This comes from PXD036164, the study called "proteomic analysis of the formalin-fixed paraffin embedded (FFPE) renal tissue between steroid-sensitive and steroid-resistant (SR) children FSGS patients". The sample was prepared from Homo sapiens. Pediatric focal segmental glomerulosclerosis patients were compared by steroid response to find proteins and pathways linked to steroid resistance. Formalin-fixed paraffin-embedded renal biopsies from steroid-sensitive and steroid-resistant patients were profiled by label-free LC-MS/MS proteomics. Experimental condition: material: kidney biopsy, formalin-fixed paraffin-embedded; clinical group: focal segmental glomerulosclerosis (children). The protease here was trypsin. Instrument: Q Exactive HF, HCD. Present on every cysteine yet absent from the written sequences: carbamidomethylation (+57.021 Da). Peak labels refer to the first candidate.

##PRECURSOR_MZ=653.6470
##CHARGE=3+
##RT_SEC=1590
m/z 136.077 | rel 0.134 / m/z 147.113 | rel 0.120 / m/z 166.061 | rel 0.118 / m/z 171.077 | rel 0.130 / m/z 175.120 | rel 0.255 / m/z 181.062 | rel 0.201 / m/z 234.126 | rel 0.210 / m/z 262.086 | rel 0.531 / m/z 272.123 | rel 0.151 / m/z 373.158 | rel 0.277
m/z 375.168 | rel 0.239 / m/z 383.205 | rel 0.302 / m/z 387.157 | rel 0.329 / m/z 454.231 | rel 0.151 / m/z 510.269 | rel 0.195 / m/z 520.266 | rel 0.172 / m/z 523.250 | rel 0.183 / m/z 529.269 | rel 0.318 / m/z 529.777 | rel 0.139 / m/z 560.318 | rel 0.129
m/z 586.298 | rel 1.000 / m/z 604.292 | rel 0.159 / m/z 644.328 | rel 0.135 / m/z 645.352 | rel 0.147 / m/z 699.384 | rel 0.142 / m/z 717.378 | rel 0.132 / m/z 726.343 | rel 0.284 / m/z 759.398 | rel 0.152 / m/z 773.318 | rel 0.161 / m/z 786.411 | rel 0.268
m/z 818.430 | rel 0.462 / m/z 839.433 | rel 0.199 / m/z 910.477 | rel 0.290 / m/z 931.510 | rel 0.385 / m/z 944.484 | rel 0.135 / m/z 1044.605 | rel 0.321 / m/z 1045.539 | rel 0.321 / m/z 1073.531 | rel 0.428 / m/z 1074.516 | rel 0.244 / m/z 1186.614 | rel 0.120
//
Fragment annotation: 175.120 = y1 +R, 510.269 = y4 +TAY, 726.343 = y6 +TD, 839.433 = y7 +I, 910.477 = y8 +A, 1073.531 = y9 +Y, 1186.614 = y10 +I, 759.398 = y13²⁺ +PPH, 166.061 = b1 +[Formyl]-H, 773.318 = b6, 387.157 = b6²⁺, 136.077 = imm Y
Likeliest peptide: [Formyl]-HEM[Oxidation]PPHIYAITDTAYR (very likely)
Mods: formylation on the N-terminus and oxidation on M3; Elemental formula: C87H127N23O27S; Precursor error: +10.2 ppm; Intensity explained: 27%; Backbone bonds with an ion: 9 of 15; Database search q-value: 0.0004; Taxon: Homo sapiens; Residues the ladder does not order: E2-M3, P4-H6, T11-D12, T13-Y15